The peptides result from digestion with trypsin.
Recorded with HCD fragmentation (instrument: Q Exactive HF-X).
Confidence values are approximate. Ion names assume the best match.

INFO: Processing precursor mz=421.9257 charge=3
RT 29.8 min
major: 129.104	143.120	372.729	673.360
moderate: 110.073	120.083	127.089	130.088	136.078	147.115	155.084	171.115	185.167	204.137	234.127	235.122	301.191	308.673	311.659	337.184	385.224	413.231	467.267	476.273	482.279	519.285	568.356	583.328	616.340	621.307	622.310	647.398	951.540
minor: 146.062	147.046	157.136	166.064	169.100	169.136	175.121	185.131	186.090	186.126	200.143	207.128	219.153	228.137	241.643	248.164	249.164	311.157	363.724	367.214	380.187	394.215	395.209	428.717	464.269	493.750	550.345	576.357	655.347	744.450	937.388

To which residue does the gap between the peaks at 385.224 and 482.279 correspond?
The distance between the peaks is 97.055, which fits the residue mass of proline (P), 97.053.

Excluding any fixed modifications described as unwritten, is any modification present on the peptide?
No modifications to list.

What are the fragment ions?
  147.12 y1 +K
  248.16 y2 +T
  385.22 y3 +H
  482.28 y4 +P
  241.64 y4 2+
  583.33 y5 +T
  951.54 y9
  476.27 y9 2+
  185.13 b2 +LA
  568.36 b6
  129.10 y1-H2O
  130.09 y1-NH3
  367.21 y3-H2O
  464.27 y4-H2O
  467.27 y9-H2O 2+
  550.35 b6-H2O
  157.14 a2
  110.07 H immonium

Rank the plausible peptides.
LAKPGTITPHTK (99%)

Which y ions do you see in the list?
y1, y2, y3, y4, y5 and y9.